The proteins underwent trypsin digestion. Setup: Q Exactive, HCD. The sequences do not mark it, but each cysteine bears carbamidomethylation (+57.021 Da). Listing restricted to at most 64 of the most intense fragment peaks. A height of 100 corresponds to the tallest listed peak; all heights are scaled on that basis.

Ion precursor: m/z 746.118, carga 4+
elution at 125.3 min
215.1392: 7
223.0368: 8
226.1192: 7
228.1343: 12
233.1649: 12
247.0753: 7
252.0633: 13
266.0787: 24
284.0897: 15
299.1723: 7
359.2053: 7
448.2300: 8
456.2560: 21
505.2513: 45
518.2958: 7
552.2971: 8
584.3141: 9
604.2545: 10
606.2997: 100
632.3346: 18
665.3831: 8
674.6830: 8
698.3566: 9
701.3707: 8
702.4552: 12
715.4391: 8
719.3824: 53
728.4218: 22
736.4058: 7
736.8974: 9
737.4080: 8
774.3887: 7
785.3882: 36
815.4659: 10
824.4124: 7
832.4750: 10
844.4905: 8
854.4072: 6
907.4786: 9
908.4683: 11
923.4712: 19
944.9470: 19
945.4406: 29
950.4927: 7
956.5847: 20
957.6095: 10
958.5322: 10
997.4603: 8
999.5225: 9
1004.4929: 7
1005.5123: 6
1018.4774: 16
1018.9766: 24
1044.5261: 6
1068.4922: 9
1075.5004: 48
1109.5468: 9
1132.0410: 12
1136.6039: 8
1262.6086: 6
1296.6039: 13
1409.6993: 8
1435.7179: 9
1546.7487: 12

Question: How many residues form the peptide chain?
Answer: Residue count: 26.

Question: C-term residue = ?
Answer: R, arginine.

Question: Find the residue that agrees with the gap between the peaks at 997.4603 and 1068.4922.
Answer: That is a gap of 71.0319, so it matches alanine (A) (residue mass 71.0371).

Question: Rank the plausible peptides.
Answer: IFGPHICGDALDIHPMNFNILTGSWR
Confidence: 99%

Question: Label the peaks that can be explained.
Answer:
215.1392 → internal-LT
228.1343 → internal-NI
233.1649 → a2+
448.2300 → y3+
505.2513 → y4+
552.2971 → b5+
604.2545 → internal-PMNFN
606.2997 → y5+
665.3831 → b6+
701.3707 → y6-H2O+
719.3824 → y6+
832.4750 → y7+
944.9470 → b17++
945.4406 → b17++ isotope
997.4603 → b9+
1018.4774 → b18++
1018.9766 → b18++ isotope
1068.4922 → b10+
1075.5004 → b19++
1132.0410 → b20++
1296.6039 → b12+
1409.6993 → b13+
1435.7179 → y12+
1546.7487 → b14+

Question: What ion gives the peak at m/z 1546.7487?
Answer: The peak at m/z 1546.7487 comes from b14+, that is, the first 14 residues (IFGPHICGDALDIH), charge 1+.

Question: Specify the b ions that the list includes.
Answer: b5, b6, b9, b10, b12, b13, b14, b17, b18, b19 and b20.

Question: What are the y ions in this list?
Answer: y3, y4, y5, y6, y7 and y12.

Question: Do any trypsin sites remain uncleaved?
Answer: No missed cleavages.